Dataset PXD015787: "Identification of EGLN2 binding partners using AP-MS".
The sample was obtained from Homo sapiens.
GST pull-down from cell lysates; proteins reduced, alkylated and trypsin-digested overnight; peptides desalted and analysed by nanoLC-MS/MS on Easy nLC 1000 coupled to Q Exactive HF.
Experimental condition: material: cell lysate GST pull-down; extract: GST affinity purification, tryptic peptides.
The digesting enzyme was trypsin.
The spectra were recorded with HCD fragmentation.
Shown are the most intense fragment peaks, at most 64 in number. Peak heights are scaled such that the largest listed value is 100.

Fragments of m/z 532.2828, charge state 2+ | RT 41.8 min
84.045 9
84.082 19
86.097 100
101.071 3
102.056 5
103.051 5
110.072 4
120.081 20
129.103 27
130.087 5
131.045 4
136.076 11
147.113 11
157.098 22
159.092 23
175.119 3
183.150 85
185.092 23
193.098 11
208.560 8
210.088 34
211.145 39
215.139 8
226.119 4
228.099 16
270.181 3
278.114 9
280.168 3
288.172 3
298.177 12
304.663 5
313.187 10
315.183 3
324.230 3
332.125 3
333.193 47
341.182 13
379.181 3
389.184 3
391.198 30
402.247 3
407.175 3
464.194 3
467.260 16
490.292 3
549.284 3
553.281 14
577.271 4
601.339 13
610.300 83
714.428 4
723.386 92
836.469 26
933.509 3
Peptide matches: {"[Carbamyl]-SPLYGLQSR": "moderate"}
Measured neutral mass: 1062.551 Da
Identified fragments:
imm Q-NH3	84.045
imm L/I	86.097
imm Q	101.071
a1	103.051
b1	131.045
imm Y	136.076
y1	175.119
b2-H2O	210.088
b2	228.099
a3	313.187
b3	341.182
y8++	467.260
y6	723.386
y7	836.469
y8	933.509